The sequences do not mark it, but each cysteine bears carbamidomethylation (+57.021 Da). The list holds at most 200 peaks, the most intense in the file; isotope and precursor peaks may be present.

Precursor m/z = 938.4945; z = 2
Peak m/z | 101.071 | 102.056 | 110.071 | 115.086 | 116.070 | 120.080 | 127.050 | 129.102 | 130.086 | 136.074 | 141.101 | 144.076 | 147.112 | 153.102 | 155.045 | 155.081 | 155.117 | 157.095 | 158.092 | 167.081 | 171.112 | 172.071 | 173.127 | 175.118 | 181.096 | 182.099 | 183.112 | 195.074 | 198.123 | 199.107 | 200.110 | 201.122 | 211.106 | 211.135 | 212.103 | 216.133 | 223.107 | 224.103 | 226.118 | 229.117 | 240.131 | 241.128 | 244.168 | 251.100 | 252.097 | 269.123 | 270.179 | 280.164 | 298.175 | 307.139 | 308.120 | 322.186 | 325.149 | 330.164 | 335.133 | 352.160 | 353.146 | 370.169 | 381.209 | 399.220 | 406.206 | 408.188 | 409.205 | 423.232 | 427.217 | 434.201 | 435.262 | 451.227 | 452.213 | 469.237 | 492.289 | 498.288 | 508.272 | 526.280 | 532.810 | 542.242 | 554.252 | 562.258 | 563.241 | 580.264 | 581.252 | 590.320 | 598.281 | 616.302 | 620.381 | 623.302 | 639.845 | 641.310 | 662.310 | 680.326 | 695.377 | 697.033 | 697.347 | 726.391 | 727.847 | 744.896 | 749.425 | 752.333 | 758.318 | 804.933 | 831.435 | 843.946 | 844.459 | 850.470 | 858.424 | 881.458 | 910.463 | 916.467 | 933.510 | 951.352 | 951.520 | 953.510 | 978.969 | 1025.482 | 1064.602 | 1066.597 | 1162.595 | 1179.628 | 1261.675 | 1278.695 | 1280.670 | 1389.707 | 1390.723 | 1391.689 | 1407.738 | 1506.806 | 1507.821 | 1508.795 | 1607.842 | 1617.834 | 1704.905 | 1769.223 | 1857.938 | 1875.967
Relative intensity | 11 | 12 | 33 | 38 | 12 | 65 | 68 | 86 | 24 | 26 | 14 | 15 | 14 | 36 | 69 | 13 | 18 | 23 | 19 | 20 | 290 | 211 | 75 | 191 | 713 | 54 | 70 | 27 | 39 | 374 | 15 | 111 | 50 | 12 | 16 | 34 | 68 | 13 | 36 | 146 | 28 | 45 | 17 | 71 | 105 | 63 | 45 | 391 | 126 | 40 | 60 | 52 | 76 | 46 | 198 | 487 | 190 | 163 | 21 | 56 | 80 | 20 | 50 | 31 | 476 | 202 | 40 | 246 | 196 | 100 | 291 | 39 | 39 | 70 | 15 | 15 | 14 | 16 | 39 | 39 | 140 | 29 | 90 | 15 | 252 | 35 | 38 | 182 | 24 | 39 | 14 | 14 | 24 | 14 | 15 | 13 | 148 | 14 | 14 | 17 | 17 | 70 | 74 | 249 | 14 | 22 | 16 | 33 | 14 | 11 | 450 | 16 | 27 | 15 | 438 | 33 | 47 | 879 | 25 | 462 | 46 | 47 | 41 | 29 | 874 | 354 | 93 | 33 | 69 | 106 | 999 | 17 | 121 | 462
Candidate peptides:
- GNPTVEVDLTTEKGLFR (98%)
Mods: none | Calculated monoisotopic mass: 1874.9738 Da | Explained intensity: 81% | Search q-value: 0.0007 | From protein: phosphopyruvate hydratase (DASC09_020680, A0AAV5QIS0) | Measured neutral mass: 1874.974 Da
Interpreted peaks: 102.06 -> E immonium, 120.08 -> F immonium, 144.08 -> a2, 155.05 -> b2-NH3, 158.09 -> y1-NH3, 171.11 -> internal GL, 172.07 -> b2, 173.13 -> internal TV-CO, 175.12 -> y1, 181.10 -> internal PT-H2O, 182.10 -> internal PT-H2O isotope, 183.11 -> internal TV-H2O, 199.11 -> internal PT, 200.11 -> internal PT isotope, 201.12 -> internal TV, 211.11 -> internal VE-H2O, 212.10 -> internal NP, 229.12 -> internal VE, 241.13 -> a3, 252.10 -> b3-NH3, 269.12 -> b3, 280.16 -> internal PTV-H2O, 298.18 -> internal PTV, 322.19 -> y2, 330.16 -> internal TVE, 352.16 -> b4-H2O, 353.15 -> b4-NH3, 370.17 -> b4, 427.22 -> internal PTVE, 451.23 -> b5-H2O, 452.21 -> b5-NH3, 469.24 -> b5, 492.29 -> y4, 526.28 -> internal PTVEV, 532.81 -> y9++, 580.26 -> b6-H2O, 581.25 -> b6-NH3, 590.32 -> y10++, 598.28 -> b6, 620.38 -> y5, 639.85 -> y11++, 641.31 -> internal PTVEVD, 680.33 -> b7-NH3, 697.35 -> b7, 744.90 -> y13-H2O++, 749.43 -> y6, 843.95 -> y15-H2O++, 850.47 -> y7, 933.51 -> y8-H2O, 951.52 -> y8, 1064.60 -> y9, 1162.60 -> y10-NH3, 1179.63 -> y10, 1261.68 -> y11-NH3, 1278.70 -> y11, 1407.74 -> y12, 1506.81 -> y13, 1507.82 -> y13 isotope, 1607.84 -> y14, 1704.91 -> y15, 1875.97 -> precursor

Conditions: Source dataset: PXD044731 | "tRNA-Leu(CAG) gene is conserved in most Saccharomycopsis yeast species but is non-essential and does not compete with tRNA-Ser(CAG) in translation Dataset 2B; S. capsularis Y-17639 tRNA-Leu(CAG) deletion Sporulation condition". Sampled organism(s): Saccharomycopsis capsularis. Experimental condition: strain: NRRL Y-17639; genotype: tRNA-Leu(CAG) deletion; material: cells; treatment: sporulation condition; medium: YM agar; time: 24 days at 25 °C. Enzyme used for proteolysis: trypsin. These spectra were measured on Q Exactive. Peaks come from MaxQuant's processed lists, in which most multiply charged fragments are given as 1+.